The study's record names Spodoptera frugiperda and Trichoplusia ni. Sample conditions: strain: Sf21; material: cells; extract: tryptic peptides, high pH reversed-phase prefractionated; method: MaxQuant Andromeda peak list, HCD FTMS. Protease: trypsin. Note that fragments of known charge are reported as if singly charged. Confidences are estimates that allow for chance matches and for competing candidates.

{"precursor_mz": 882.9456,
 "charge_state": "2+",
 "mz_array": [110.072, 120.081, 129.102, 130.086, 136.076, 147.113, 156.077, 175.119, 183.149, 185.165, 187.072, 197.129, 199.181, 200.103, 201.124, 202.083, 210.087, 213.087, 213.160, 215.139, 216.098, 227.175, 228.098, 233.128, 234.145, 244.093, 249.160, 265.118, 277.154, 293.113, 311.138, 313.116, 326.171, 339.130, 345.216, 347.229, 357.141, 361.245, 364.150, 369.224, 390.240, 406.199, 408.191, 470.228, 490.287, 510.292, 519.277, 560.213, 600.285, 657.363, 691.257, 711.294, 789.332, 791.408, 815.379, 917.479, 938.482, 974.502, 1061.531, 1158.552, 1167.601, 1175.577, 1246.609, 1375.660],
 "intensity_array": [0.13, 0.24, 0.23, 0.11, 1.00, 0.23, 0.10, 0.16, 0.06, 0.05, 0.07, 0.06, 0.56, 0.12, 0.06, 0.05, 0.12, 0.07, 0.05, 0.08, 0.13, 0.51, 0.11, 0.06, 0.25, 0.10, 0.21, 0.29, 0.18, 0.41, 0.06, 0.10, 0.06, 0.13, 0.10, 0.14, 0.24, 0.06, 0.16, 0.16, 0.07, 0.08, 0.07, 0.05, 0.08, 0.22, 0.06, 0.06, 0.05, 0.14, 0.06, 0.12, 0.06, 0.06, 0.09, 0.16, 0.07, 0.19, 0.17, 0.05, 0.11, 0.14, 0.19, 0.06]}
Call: LLYEANSGPYFYLSK
Estimated probability: 99%
Could also be: none close
Modifications: none
Calculated monoisotopic mass: 1763.8770 Da
Explained intensity: 67%
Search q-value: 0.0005
Ions assigned: 120.081 -> imm. F; 129.102 -> y1-H2O; 130.086 -> y1-NH3; 136.076 -> imm. Y; 147.113 -> y1; 199.181 -> a2; 201.124 -> internal-LS; 202.083 -> internal-NS; 227.175 -> b2; 234.145 -> y2; 249.160 -> internal-LY-CO; 265.118 -> internal-YE-CO; 277.154 -> internal-LY; 293.113 -> internal-YE; 311.138 -> internal-YF; 347.229 -> y3; 364.150 -> internal-YEA; 390.240 -> b3; 406.199 -> internal-LYE; 408.191 -> internal-PYF; 510.292 -> y4; 519.277 -> b4; 657.363 -> y5; 917.479 -> y7; 974.502 -> y8; 1061.531 -> y9; 1158.552 -> y10-NH3; 1175.577 -> y10; 1246.609 -> y11; 1375.660 -> y12